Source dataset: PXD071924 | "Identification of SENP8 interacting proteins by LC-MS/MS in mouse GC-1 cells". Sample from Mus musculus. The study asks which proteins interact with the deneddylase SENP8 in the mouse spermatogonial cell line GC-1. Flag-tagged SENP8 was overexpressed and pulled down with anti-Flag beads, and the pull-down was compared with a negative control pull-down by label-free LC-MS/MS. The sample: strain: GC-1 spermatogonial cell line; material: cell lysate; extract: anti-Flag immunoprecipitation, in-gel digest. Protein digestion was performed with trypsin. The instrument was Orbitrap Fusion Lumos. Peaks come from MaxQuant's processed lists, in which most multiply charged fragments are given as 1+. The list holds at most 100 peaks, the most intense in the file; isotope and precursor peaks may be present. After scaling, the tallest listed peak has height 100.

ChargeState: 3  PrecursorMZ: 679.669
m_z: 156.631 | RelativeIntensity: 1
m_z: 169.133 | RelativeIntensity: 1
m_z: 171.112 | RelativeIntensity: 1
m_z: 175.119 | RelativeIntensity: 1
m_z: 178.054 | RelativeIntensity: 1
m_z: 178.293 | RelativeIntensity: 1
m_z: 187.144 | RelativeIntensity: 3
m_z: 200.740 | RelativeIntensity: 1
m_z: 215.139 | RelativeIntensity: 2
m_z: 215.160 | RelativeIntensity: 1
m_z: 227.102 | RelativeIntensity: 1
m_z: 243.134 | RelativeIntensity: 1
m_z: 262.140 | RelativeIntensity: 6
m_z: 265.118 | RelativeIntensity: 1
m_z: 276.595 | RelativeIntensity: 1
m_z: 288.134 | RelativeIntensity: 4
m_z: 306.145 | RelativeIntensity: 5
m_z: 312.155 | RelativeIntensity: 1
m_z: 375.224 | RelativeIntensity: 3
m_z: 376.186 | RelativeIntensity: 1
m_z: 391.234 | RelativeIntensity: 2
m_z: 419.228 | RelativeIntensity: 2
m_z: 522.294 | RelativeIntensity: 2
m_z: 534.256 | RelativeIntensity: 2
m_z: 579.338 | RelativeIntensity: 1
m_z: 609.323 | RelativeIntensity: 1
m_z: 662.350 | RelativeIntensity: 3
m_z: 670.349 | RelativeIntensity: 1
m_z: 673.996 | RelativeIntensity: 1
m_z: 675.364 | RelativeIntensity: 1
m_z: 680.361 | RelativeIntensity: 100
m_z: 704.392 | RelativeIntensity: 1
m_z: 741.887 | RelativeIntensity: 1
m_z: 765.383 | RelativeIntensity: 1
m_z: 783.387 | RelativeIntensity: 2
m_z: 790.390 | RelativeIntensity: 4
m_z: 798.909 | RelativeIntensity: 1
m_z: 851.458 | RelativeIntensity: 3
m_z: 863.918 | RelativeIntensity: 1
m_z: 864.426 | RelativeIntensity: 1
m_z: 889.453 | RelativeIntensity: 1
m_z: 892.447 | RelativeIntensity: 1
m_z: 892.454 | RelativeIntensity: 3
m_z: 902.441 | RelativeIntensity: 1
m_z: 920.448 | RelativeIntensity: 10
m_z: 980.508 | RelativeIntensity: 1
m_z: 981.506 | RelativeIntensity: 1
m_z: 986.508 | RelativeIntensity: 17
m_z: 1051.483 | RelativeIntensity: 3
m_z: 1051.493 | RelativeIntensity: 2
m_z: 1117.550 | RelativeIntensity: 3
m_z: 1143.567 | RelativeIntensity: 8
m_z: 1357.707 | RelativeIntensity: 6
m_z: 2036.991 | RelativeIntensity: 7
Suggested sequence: (-17.03)-QSIEDKVHMPVDC(+57.02)INIR
Confidence in the match: very strong, 99%
Monoisotopic mass: 2035.9819 Da; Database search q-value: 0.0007; From protein: Pleckstrin homology domain-containing family B member 2 (Plekhb2, Q9QZC7); Protein positions: 41-57; Species: Mus musculus; Precursor neutral mass: 2035.985 Da
Assigned peaks:
ion	m/z
y(1)	175.119
b(3)	312.155
parent-NH3+++	673.996
y(5)	675.364
b(7)-H2O	765.383
b(7)	783.387
y(6)	790.390
y(13)++	798.909
y(7)	889.453
a(8)	892.454
b(8)-H2O	902.441
b(8)	920.448
y(8)	986.508
b(9)	1051.483
y(9)	1117.550
parent	2036.991